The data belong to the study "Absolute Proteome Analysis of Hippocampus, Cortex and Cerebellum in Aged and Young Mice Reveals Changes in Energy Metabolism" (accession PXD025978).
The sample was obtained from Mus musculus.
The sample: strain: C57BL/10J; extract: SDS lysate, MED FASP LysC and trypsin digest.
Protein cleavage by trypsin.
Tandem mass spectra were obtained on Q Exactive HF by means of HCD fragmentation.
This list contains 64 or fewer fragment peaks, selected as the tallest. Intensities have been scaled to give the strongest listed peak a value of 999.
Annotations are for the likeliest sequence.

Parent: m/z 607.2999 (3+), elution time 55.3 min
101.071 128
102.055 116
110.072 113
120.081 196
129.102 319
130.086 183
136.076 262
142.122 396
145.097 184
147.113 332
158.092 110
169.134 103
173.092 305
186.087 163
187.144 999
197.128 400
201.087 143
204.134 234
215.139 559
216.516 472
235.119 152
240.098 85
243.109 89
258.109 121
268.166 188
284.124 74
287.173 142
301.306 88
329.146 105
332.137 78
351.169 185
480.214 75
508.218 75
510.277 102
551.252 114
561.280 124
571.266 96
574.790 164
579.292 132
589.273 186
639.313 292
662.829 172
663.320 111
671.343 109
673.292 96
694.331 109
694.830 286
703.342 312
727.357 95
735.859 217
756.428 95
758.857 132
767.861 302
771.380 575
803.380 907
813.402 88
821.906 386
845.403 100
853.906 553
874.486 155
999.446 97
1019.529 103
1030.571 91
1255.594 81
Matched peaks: 147.113 (y1) | 204.134 (y2) | 351.169 (y3) | 480.214 (y4) | 551.252 (y5) | 1019.529 (y9) | 574.790 (y10^2) | 639.313 (y11^2) | 703.342 (y12^2) | 767.861 (y13^2) | 803.380 (y14^2) | 853.906 (y15^2) | 215.139 (b2) | 129.102 (y1-H2O) | 130.086 (y1-NH3) | 287.173 (y3-CH4SO) | 671.343 (y12-CH4SO^2) | 694.331 (y12-H2O^2) | 694.830 (y12-NH3^2) | 735.859 (y13-CH4SO^2) | 758.857 (y13-H2O^2) | 771.380 (y14-CH4SO^2) | 821.906 (y15-CH4SO^2) | 197.128 (b2-H2O) | 268.166 (b3-H2O) | 187.144 (a2) | 145.097 (internal-TA-CO) | 173.092 (internal-TA) | 201.087 (internal-AE) | 240.098 (internal-EQ-H2O) | 258.109 (internal-EQ) | 329.146 (internal-AEQ) | 101.071 (Q immonium) | 102.055 (E immonium)
ID: ITAEQEEAQRIAEM[Oxidation]GK
Probability: 0.99
Modified residues: oxidation on M14; Formula: C74H126N22O29S; Intensity explained: 69%; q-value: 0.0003; Observed mass: 1818.878 Da